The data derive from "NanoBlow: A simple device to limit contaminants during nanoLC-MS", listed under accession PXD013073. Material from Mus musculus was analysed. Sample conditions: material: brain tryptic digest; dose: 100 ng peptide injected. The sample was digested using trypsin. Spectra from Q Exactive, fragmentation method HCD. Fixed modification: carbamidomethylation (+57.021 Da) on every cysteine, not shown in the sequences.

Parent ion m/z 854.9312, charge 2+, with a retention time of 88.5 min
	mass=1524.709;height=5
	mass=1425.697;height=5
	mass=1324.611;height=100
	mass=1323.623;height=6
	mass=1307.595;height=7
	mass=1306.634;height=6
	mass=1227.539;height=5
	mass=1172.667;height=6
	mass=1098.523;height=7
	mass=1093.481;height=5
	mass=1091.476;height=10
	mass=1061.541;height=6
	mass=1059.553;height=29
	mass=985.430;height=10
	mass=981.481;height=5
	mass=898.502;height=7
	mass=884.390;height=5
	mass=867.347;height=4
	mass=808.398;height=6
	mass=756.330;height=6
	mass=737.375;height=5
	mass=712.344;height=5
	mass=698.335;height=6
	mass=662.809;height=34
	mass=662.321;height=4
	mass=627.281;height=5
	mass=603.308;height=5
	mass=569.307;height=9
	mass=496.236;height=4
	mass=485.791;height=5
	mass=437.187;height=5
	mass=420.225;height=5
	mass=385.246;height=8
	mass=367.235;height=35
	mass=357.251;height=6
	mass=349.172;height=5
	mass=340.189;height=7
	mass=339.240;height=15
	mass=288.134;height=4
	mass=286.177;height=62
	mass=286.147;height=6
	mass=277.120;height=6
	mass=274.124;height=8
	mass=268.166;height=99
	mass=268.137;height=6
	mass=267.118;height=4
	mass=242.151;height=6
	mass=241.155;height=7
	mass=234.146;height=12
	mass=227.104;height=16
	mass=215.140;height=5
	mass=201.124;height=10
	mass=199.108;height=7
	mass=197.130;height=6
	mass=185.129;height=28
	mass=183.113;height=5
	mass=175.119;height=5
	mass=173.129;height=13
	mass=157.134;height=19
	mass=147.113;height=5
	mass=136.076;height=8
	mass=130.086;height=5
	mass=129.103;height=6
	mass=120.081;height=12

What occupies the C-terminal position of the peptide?
K (lysine).

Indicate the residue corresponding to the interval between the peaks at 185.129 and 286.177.
Gap 101.048: threonine (T), residue mass 101.048.

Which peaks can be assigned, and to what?
imm(F) (120.081), y_1-H2O (129.103), y_1-NH3 (130.086), y_1 (147.113), a_2 (157.134), TV-CO internal (173.129), TV-H2O internal (183.113), b_2 (185.129), VP internal (197.130), PE-CO internal (199.108), TV internal (201.124), LT internal (215.140), PE internal (227.104), y_2 (234.146), b_3-H2O (268.166), b_3 (286.177), PEL internal (340.189), y_3 (349.172), a_4 (357.251), b_4-H2O (367.235), b_4 (385.246), y_4 (496.236), y_5 (627.281), y_11²⁺ (662.809), PELTQQ(+0.98) internal (698.335), y_12²⁺ (712.344), y_6 (756.330), y_7 (884.390), y_8 (985.430), y_9 (1098.523), y_11-NH3 (1307.595), y_11 (1324.611)

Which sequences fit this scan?
ALTVPELTQQ(+0.98)MFDSK (0.95)

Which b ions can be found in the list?
b2, b3 and b4.

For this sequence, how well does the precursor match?
Taking 854.9267 as the calculated m/z, the error equals +5.2 ppm.

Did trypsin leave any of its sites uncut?
None were missed.